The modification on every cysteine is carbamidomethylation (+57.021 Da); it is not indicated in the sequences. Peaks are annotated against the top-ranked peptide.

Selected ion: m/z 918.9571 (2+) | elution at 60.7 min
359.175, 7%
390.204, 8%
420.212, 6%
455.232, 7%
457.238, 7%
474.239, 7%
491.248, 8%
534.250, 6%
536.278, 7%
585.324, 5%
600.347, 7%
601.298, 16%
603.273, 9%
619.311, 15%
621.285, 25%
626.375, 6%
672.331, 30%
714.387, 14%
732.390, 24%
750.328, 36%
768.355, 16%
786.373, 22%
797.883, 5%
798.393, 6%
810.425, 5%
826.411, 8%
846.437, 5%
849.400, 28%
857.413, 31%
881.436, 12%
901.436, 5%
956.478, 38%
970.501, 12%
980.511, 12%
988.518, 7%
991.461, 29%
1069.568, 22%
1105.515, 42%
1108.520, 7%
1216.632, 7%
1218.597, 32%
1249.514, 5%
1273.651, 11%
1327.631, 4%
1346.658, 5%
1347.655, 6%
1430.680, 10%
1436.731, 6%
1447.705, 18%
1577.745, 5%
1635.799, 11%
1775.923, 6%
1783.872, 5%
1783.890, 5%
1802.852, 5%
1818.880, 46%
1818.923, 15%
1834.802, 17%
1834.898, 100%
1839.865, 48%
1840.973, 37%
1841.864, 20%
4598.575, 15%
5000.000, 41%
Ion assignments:
- y6, 672.331
- y7 +N, 786.373
- y8 +A, 857.413
- y9 +V, 956.478
- y10 +I, 1069.568
- y11 +F, 1216.632
- y12 +G, 1273.651
- y13 +Y, 1436.731
- b6, 621.285
- b7 +F, 768.355
- b8 +I, 881.436
- b9 +V, 980.511
- b6-18, 603.273
Best match: LASEYGFIVANPDTSPR - 99%
Theoretical neutral mass: 1835.9054 Da | Precursor mass error: -3.1 ppm | Bonds covered: 8 of 16 | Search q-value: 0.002 | Observed mass: 1835.900 Da

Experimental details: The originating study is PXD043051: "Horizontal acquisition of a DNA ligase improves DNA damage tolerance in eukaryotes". Sample: Adineta vaga. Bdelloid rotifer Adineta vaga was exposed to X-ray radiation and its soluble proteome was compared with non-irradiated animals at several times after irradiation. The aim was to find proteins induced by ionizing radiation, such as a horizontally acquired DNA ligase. The sample: material: whole animal soluble protein extract. The enzyme used for digestion was trypsin. The data come from timsTOF Pro.